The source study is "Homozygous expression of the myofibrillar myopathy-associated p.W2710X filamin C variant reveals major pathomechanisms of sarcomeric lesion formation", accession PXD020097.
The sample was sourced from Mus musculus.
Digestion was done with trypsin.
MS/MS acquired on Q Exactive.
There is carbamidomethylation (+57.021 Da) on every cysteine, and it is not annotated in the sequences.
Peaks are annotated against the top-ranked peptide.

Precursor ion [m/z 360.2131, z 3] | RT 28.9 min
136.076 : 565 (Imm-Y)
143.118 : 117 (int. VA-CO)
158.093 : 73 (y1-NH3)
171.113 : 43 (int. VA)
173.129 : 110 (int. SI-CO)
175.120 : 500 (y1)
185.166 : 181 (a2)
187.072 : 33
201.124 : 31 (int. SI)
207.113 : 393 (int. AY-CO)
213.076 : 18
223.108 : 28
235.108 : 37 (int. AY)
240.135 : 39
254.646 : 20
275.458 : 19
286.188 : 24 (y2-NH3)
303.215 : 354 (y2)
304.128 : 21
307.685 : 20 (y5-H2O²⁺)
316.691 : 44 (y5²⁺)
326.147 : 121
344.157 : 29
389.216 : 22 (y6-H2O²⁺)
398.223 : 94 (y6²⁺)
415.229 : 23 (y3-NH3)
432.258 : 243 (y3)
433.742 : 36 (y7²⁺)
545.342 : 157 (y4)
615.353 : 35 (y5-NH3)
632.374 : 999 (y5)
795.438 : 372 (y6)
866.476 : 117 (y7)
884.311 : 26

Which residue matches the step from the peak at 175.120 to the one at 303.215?
Observed difference: 128.095. Matching residue: lysine (K). Residue mass: 128.095.

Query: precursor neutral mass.
1077.617 Da, found by subtracting 1.00728 from the m/z and multiplying the difference by 3.

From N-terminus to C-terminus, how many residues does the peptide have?
Residues: 9.

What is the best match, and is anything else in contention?
IVAYSIEKR (very strong)